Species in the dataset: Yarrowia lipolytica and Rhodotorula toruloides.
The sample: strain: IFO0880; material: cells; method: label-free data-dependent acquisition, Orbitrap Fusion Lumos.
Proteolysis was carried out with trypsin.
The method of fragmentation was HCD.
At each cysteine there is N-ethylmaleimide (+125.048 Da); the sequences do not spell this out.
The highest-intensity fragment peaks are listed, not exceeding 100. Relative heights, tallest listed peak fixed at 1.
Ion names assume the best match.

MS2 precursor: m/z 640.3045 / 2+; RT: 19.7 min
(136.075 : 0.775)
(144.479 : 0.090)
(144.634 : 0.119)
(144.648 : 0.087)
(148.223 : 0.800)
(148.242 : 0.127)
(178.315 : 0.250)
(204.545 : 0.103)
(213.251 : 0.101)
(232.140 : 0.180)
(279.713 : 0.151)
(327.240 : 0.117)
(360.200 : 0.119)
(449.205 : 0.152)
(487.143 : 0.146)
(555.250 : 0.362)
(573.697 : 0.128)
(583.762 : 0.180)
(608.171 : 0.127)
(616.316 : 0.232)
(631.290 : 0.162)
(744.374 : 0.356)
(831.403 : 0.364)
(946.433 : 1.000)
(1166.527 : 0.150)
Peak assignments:
136.075	immonium Y
232.140	y2+
360.200	y3+
449.205	b4+
555.250	y9++
583.762	y10++
616.316	y5+
631.290	p-H2O++
744.374	y6+
831.403	y7+
946.433	y8+
1166.527	y10+
Match: LGYN(deam)SQQQQGR
Reliability: 99%
Formula: C52H82N18O20
Mass error: -0.6 ppm
Matched intensity: 63%
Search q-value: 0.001
From protein: Golgi apparatus membrane protein TVP38 (FGENESH: predicted gene_3.446, A0A0K3C8S1)
Organism: Rhodotorula toruloides